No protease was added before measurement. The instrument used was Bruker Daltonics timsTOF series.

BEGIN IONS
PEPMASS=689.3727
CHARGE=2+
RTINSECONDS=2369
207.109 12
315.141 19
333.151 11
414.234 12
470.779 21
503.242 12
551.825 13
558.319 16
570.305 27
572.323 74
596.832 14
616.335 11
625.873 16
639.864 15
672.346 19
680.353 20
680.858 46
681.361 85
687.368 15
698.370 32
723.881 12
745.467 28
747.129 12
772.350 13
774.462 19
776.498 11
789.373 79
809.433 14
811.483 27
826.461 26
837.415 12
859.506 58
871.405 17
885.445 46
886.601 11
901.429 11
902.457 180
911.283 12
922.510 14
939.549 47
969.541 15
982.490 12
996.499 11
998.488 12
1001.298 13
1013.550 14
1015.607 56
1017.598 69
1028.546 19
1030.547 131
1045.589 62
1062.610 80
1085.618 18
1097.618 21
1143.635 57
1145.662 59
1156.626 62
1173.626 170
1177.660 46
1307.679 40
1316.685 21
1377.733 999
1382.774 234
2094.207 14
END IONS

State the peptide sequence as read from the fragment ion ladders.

The precursor at m/z 689.3727 with charge 2+ has a neutral mass of 1376.731 Da.

Stepping through the y ions from the C-terminus, beginning from water plus a proton (19.018):
y2 333.151: +314.133 = a gap consistent with Q + W
y? 789.373: +456.222 = a gap, not read here
y? 902.457: +113.084 = L/I
y? 1030.547: +128.090 = K
y? 1143.635: +113.088 = L/I
Last y -> MH+ (whole peptide): 234.10 = a gap consistent with A + Y, or F + S, or H + P

b ions: N-terminus first, starting mass one proton (1.007):
b? 745.467: +744.460 = a gap, not read here
b? 859.506: +114.039 = N
b? 1045.589: +186.083 = W
Subtracting water and the last b ion from MH+: 314.14 = a gap consistent with Q + W

The complement of y 789.373 lies 156.09 from b 745.467: R

The steps fix {234.10}LKLRNW{314.133}, where a mass stands for residues that they leave open. L = Leu or Ile.

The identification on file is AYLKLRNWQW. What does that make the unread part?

- AY: calculated 234.100, observed 234.10
- QW: calculated 314.138, observed 314.133
Total: 1376.735 Da calculated, 1376.731 Da from the precursor.

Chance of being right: 0.99
Fragment matches:
207.109: a2
315.141: y2-H2O
333.151: y2
570.305: internal LRNW
572.323: y8^2
680.353: prec-H2O^2
680.858: prec-NH3^2
745.467: b6
772.350: y5-NH3
789.373: y5
859.506: b7
885.445: y6-NH3
902.457: y6
1017.598: a8
1028.546: b8-NH3
1030.547: y7
1045.589: b8
1143.635: y8
1145.662: a9
1156.626: b9-NH3
1173.626: b9
1377.733: prec